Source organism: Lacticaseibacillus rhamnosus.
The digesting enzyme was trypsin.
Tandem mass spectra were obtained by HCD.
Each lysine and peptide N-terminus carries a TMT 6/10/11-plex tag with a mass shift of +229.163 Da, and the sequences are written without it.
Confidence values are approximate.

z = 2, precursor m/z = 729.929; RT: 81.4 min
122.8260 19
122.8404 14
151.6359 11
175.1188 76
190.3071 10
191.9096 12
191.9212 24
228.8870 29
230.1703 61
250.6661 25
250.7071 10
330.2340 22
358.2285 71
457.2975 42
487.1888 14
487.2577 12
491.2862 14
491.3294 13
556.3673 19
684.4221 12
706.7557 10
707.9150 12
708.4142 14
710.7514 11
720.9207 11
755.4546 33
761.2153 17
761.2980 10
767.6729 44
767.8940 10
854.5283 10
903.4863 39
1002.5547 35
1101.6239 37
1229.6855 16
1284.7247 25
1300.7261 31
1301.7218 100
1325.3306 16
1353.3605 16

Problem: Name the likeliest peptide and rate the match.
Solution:
1. QVVGAAVTTIDR - 99%

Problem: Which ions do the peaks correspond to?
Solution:
175.1188  y1
903.4863  y9
1002.5547  y10
1101.6239  y11
358.2285  b1
457.2975  b2
556.3673  b3
684.4221  b5
755.4546  b6
854.5283  b7
1284.7247  b11
330.2340  a1
720.9207  prec-H2O++
230.1703  intact tag

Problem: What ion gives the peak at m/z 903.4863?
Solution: The ion at m/z 903.4863 is y9, corresponding to the last 9 residues (GAAVTTIDR), charge 1+.

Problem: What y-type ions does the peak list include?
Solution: y1, y9, y10 and y11.

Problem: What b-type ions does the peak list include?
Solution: b1, b2, b3, b5, b6, b7 and b11.

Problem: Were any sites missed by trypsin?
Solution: None.